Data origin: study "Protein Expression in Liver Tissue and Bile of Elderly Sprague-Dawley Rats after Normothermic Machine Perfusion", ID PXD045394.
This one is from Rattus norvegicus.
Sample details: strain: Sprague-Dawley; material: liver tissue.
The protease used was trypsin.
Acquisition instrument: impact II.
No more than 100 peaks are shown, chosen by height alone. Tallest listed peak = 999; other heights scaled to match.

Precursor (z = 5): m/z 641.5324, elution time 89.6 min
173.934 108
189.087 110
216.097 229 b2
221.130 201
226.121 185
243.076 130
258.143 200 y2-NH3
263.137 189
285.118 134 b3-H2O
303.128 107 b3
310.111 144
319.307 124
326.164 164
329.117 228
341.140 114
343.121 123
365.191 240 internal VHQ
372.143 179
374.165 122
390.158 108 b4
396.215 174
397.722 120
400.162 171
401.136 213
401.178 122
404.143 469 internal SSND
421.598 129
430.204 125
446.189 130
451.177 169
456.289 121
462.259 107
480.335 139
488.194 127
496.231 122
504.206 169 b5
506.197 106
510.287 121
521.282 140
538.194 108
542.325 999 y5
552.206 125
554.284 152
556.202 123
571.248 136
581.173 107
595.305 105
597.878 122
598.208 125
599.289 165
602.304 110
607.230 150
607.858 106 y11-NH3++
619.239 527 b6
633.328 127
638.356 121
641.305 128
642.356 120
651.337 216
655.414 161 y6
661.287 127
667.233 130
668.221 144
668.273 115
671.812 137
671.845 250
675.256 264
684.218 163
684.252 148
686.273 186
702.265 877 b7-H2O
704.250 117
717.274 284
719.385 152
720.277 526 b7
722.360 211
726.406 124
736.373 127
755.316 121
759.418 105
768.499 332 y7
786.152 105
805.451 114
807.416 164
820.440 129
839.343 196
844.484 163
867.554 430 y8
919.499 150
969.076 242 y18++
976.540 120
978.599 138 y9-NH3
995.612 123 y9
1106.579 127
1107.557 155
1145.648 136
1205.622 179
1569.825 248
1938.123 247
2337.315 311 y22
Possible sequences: {"SQSSNDTFPTAMHIAAALEVHQVLLPGLQK": "high, 90%"}
Mods: none
Calculated monoisotopic mass: 3202.6445 Da
Precursor mass error: -5.9 ppm
Cleavages seen: 13 of 29
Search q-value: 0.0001
Protein: Fumarate hydratase, mitochondrial (Fh, P14408)
Residues: 181-210
Species: Rattus norvegicus
Neutral mass: 3202.626 Da
Stretches of unproven order: S1-Q2, P9-M12, H13-H21, P26-K30